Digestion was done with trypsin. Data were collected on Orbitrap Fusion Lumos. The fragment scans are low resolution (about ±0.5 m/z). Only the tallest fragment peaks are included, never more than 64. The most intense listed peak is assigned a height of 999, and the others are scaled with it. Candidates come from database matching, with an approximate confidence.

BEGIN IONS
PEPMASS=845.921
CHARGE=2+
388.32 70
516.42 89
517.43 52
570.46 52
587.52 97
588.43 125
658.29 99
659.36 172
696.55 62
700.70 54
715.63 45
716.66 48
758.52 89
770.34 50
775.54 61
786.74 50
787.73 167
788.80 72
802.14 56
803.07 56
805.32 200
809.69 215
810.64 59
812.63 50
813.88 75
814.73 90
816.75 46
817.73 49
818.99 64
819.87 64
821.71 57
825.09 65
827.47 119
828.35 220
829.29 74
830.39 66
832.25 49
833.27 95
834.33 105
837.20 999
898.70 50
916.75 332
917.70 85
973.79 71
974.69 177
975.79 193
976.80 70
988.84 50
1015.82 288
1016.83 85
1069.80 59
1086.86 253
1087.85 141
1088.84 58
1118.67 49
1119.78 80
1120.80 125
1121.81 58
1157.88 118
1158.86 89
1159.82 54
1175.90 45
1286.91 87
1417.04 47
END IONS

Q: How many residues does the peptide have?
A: The peptide has 17 residues.

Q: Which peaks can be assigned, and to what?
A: 587.52 [y7], 700.70 [y8 +L], 787.73 [y9 +S], 916.75 [y10 +E], 1015.82 [y11 +V], 1086.86 [y12 +A], 1157.88 [y13 +A], 1286.91 [y14 +E], 775.54 [b7], 898.70 [y10-H2O], 1069.80 [y12-NH3], 388.32 [b3-NH3], 516.42 [b4-H2O], 588.43 [b5-NH3], 659.36 [b6-NH3], 758.52 [b7-NH3], 837.20 [prec-H2O^2], 788.80 [y9 isotope], 917.70 [y10 isotope], 1016.83 [y11 isotope], 1087.85 [y12 isotope], 1158.86 [y13 isotope]

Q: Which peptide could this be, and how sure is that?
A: QEM(+15.99)EAAVESLAGAIAGK
Probability: 99%
Runners-up: none

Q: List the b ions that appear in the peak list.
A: b7.

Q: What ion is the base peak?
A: m/z 837.20 is assigned as prec-H2O^2, that is, the whole peptide after loss of water.

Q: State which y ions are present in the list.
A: y7, y8, y9, y10, y11, y12, y13 and y14.

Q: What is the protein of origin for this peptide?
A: Uncharacterized protein (SELMODRAFT_106195, D8S1K9), residues 204 to 220.